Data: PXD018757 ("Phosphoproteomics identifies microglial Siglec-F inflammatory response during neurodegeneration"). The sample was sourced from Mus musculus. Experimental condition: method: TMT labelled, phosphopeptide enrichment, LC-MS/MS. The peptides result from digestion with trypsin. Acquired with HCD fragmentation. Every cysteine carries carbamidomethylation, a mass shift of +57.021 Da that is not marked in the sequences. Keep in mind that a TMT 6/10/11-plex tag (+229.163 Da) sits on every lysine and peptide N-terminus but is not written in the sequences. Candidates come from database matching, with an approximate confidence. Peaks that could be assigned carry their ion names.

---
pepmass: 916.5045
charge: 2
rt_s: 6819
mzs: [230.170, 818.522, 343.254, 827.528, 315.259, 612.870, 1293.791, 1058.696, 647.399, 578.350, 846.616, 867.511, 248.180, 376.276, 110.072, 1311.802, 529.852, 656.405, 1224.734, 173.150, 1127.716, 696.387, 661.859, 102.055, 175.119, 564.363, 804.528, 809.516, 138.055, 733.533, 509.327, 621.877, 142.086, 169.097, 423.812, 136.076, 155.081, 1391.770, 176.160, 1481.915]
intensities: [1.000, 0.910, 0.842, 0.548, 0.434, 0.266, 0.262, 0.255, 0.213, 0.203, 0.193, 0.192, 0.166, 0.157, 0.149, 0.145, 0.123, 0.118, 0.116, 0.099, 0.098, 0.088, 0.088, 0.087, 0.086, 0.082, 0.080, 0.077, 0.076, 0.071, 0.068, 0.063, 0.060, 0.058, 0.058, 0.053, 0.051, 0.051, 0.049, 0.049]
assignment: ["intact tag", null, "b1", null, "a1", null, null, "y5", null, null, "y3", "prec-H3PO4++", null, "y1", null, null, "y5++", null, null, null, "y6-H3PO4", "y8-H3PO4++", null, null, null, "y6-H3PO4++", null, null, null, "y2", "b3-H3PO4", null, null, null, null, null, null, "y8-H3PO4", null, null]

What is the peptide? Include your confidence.
  IPS[Phospho]S[Phospho]PDLKK 99%

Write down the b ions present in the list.
b1.